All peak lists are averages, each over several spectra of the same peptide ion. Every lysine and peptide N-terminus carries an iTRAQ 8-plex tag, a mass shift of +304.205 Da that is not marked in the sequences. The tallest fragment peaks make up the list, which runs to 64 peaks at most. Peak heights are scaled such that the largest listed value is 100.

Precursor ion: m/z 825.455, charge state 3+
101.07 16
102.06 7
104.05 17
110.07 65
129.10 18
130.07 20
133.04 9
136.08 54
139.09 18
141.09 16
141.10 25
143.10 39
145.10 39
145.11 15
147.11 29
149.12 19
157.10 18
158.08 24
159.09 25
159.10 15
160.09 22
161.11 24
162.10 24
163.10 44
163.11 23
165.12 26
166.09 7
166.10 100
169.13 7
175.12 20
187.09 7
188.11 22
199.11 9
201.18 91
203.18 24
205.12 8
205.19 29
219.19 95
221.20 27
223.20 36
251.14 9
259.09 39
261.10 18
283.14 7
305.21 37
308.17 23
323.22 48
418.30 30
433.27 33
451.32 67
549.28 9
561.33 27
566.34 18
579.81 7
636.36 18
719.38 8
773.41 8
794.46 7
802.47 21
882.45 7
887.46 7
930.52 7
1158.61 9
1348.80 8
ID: QQLQQNNIVYFDLDK (99%)
Calculated monoisotopic mass: 2473.3426 Da; Intensity explained: 18%; Protein's organism: Escherichia coli
Peak labels: y1+ 451.32; imm(Y) 136.08; intact tag 305.21; b1+ 433.27; b2+ 561.33; b4+ 802.47; y2+ 566.34; imm(Q) 101.07; b7+ 1158.61; b5+ 930.52; y4+ 794.46

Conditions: Source organism: Escherichia coli. Fragmentation method: HCD.